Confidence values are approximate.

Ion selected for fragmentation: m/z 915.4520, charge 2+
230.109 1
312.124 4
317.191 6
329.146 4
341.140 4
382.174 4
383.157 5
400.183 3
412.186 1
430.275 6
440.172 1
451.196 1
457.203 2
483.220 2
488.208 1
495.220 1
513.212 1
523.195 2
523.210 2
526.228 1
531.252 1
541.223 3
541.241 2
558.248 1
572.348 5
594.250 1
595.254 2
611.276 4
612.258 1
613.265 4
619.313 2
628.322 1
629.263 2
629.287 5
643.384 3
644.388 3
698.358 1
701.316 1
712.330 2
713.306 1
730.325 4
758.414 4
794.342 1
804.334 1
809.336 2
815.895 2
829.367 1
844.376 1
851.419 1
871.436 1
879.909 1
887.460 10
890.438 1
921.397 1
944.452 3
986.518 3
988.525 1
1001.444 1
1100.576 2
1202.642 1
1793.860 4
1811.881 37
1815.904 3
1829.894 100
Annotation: 317.19 = y3, 430.28 = y4, 572.35 = y6, 643.38 = y7, 758.41 = y8, 887.46 = y9, 986.52 = y10, 1100.58 = y11, 815.90 = y17^2, 851.42 = y18^2, 329.15 = b3, 400.18 = b4, 457.20 = b5, 558.25 = b6, 629.29 = b7, 730.33 = b8, 844.38 = b9, 628.32 = y13-17^2, 312.12 = b3-17, 382.17 = b4-18, 383.16 = b4-17, 440.17 = b5-17, 541.22 = b6-17, 611.28 = b7-18, 612.26 = b7-17, 712.33 = b8-18, 713.31 = b8-17, 1829.89 = p
Best hit: QAEAGTATNVEDAAAIAAR, almost certain
Mods: none
Formula: C74H124N24O30
Mass error: -1.1 ppm
From protein: Carbamoyl phosphate synthase large chain (carB, B2URJ1)
Location: 680-698
Taxon: Akkermansia muciniphila

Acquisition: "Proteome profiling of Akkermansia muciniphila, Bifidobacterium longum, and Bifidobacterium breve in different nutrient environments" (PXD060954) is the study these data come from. The specimen is from Akkermansia muciniphila ATCC BAA-835. Sample details: strain: ATCC BAA-835; treatment: monoculture; medium: BHI base medium; material: cell pellet; time: 24 h. Cleaved with trypsin. Data acquired on timsTOF Pro.